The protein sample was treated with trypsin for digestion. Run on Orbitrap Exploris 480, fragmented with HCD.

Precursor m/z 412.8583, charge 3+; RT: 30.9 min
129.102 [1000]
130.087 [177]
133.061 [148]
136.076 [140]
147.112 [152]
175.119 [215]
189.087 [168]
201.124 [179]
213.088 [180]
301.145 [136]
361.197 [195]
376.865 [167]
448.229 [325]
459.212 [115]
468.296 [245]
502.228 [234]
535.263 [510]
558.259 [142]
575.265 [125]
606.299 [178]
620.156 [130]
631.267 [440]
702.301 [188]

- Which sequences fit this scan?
  SEREEASSWR (0.99)

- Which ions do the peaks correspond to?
  - y1, 175.12
- a2, 189.09
- y2, 361.20
- y3, 448.23
- b4, 502.23
- y4, 535.26
- y9^2, 575.27
- y5, 606.30
- b5, 631.27
- b6, 702.30

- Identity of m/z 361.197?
  Peak m/z 361.197 -> y2: the last 2 residues (WR), charge 1+.

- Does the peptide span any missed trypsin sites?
  1, after R3.

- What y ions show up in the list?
  y1, y2, y3, y4, y5 and y9.